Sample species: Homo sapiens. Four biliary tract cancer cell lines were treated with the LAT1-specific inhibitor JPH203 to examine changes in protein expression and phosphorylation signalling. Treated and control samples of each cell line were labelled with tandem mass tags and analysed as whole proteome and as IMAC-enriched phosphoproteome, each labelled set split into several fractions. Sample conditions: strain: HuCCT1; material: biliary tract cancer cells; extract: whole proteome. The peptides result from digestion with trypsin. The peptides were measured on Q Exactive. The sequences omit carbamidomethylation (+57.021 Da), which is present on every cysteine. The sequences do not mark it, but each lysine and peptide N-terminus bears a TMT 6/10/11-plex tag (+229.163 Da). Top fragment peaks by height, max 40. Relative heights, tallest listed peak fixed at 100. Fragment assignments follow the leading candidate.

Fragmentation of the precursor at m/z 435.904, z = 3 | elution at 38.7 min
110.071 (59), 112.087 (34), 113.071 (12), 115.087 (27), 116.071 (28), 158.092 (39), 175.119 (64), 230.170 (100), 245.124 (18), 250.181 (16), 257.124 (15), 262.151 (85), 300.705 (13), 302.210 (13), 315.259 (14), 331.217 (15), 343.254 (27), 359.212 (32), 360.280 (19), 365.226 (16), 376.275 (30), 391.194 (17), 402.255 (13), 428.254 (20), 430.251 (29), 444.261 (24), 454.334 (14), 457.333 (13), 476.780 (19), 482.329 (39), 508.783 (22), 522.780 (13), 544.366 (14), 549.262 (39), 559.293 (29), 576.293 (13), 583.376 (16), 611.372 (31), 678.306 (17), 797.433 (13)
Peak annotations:
m/z 112.087: R-NH3 immonium
m/z 158.092: y1-NH3
m/z 175.119: y1
m/z 230.170: tag ion
m/z 245.124: y2-NH3
m/z 250.181: b2²⁺
m/z 262.151: y2
m/z 315.259: a1
m/z 343.254: b1
m/z 391.194: y3
m/z 482.329: b2-NH3
m/z 522.780: b7²⁺
m/z 549.262: y5
m/z 611.372: b3-NH3
m/z 678.306: y6
m/z 797.433: b5-NH3
Ranking:
1. LREQ[+0.9840]GTESR (prob. 0.99)
Modifications: deamidation on Q4
Theoretical neutral mass: 1304.6887 Da
Matched intensity: 53%
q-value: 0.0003
Source protein: Lamina-associated polypeptide 2, isoform alpha (TMPO, P42166)
Location: 149-157
Species: Homo sapiens
Neutral mass: 1304.690 Da
Order not fixed by the main ion series: G5-T6